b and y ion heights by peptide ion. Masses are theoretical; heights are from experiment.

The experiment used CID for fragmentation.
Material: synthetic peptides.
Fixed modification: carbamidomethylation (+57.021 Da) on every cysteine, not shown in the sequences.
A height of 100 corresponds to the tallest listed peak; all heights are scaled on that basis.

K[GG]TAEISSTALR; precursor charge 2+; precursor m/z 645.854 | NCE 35
274.164 [1] [y5++]
288.203 [9] [y2]
329.182 [2] [b5++]
344.193 [18] [b2]
359.240 [11] [y3]
372.698 [1] [b6++]
374.222 [1] [y7++]
415.230 [15] [b3]
416.214 [2] [b7++]
438.743 [1] [y8++]
460.288 [12] [y4]
466.738 [3] [b8++]
474.261 [7] [y9++]
502.256 [2] [b9++]
524.785 [3] [y10++]
544.273 [20] [b4]
547.320 [19] [y5]
558.798 [26] [b10++]
634.352 [77] [y6]
657.357 [25] [b5]
744.389 [10] [b6]
747.436 [52] [y7]
831.421 [6] [b7]
876.479 [39] [y8]
932.468 [6] [b8]
947.516 [100] [y9]
1003.505 [5] [b9]
1048.563 [17] [y10]
1116.589 [7] [b10]

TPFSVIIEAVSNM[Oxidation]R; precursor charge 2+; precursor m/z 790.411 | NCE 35
322.154 [5] [y2]
346.176 [5] [b3]
433.208 [6] [b4]
436.197 [41] [y3]
523.229 [98] [y4]
524.776 [1] [y9++]
532.277 [21] [b5]
617.827 [7] [y11++]
622.298 [47] [y5]
645.361 [39] [b6]
691.361 [4] [y12++]
693.335 [59] [y6]
739.887 [18] [y13++]
758.445 [89] [b7]
822.377 [100] [y7]
887.487 [27] [b8]
935.461 [83] [y8]
958.524 [33] [b9]
1048.546 [86] [y9]
1057.593 [62] [b10]
1144.625 [24] [b11]
1147.614 [15] [y10]
1234.646 [13] [y11]
1258.668 [2] [b12]
1381.714 [5] [y12]
1405.703 [4] [b13]

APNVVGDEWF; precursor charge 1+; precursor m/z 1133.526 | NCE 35
382.208 [3] [b4]
481.208 [19] [y3]
538.298 [4] [b6]
653.257 [25] [y5]
752.325 [23] [y6]
782.368 [38] [b8]
851.393 [13] [y7]
965.436 [10] [y8]
968.447 [100] [b9]
1062.489 [6] [y9]

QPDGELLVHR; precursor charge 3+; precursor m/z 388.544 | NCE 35
175.119 [10] [y1]
206.127 [10] [y3++]
262.669 [33] [y4++]
312.178 [19] [y2]
319.211 [86] [y5++]
383.732 [10] [y6++]
411.246 [43] [y3]
412.243 [52] [y7++]
469.756 [100] [y8++]
524.330 [10] [y4]

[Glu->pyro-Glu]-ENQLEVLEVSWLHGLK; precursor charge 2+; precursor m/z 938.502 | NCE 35
317.218 [7] [y3]
354.141 [64] [b3]
454.277 [15] [y4]
467.225 [41] [b4]
567.361 [11] [y5]
596.267 [68] [b5]
640.872 [2] [y11++]
695.336 [60] [b6]
705.393 [5] [y12++]
753.441 [31] [y6]
761.935 [7] [y13++]
808.420 [26] [b7]
825.964 [3] [y14++]
840.473 [90] [y7]
865.449 [2] [b15++]
1036.531 [14] [b9]
1068.584 [83] [y9]
1123.563 [5] [b10]
1181.668 [100] [y10]
1280.736 [56] [y11]
1409.779 [19] [y12]
1422.726 [1] [b12]
1522.863 [2] [y13]
1559.785 [11] [b13]
1616.807 [3] [b14]
1729.891 [8] [b15]

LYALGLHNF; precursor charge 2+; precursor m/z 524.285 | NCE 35
166.086 [3] [y1]
277.155 [42] [b2]
280.129 [3] [y2]
348.192 [41] [b3]
386.211 [2] [y7++]
417.188 [18] [y3]
441.745 [4] [b8++]
461.276 [21] [b4]
467.743 [3] [y8++]
530.272 [3] [y4]
587.294 [68] [y5]
631.381 [10] [b6]
700.378 [34] [y6]
768.440 [5] [b7]
771.415 [100] [y7]
882.483 [4] [b8]
934.478 [5] [y8]

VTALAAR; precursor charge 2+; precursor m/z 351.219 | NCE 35
201.123 [47] [b2]
246.156 [5] [y2]
251.161 [2] [y5++]
272.160 [3] [b3]
301.685 [2] [y6++]
317.193 [17] [y3]
385.245 [9] [b4]
430.277 [16] [y4]
456.282 [3] [b5]
501.314 [100] [y5]
527.319 [2] [b6]
602.362 [9] [y6]

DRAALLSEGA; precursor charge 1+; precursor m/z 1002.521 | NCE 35
527.294 [2] [b5]
640.378 [2] [b6]
727.410 [2] [b7]
856.452 [21] [b8]
887.495 [100] [y9]
913.474 [9] [b9]

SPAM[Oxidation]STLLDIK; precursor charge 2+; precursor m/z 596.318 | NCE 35
185.092 [2] [b2]
256.129 [11] [b3]
260.197 [51] [y2]
375.224 [18] [y3]
395.239 [2] [y7++]
403.165 [18] [b4]
468.757 [6] [y8++]
488.308 [18] [y4]
490.197 [5] [b5]
504.276 [19] [y9++]
552.802 [36] [y10++]
591.244 [5] [b6]
601.392 [5] [y5]
702.440 [17] [y6]
704.328 [11] [b7]
789.472 [53] [y7]
817.412 [11] [b8]
932.439 [100] [b9]
936.507 [24] [y8]
1007.544 [23] [y9]
1045.523 [18] [b10]

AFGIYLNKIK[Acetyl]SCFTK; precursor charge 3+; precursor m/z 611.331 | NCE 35
219.113 [7] [b2]
276.134 [6] [b3]
389.218 [9] [b4]
406.702 [1] [y6++]
454.255 [2] [b8++]
510.797 [4] [b9++]
527.292 [1] [y8++]
552.282 [4] [b5]
555.260 [1] [y4]
584.313 [8] [y9++]
595.850 [3] [b10++]
640.855 [16] [y10++]
642.292 [8] [y5]
665.366 [2] [b6]
722.387 [85] [y11++]
779.409 [9] [b7]
807.440 [100] [y13++]
812.397 [8] [y6]
843.440 [1] [b14++]
880.974 [1] [y14++]
907.504 [3] [b8]

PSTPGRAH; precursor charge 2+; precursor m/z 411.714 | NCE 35
156.077 [26] [y1]
185.092 [8] [b2]
227.114 [15] [y2]
269.148 [15] [y5++]
286.140 [32] [b3]
298.661 [1] [b6++]
319.672 [39] [y6++]
334.180 [24] [b7++]
363.188 [3] [y7++]
383.215 [15] [y3]
440.236 [14] [y4]
537.289 [100] [y5]
596.315 [3] [b6]
638.337 [19] [y6]
667.352 [7] [b7]
725.369 [4] [y7]

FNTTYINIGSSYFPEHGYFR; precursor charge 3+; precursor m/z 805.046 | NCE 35
262.119 [7] [b2]
340.169 [2] [y5++]
363.166 [4] [b3]
453.217 [9] [y7++]
464.214 [2] [b4]
485.251 [1] [y3]
526.751 [10] [y8++]
542.272 [3] [y4]
627.277 [6] [b5]
651.799 [4] [y10++]
679.331 [3] [y5]
695.315 [6] [y11++]
723.826 [25] [y12++]
740.361 [3] [b6]
780.367 [15] [y13++]
837.389 [52] [y14++]
854.404 [1] [b7]
893.931 [78] [y15++]
905.426 [12] [y7]
967.488 [5] [b8]
975.463 [76] [y16++]
1025.987 [67] [y17++]
1052.495 [3] [y8]
1076.510 [100] [y18++]
1133.532 [7] [y19++]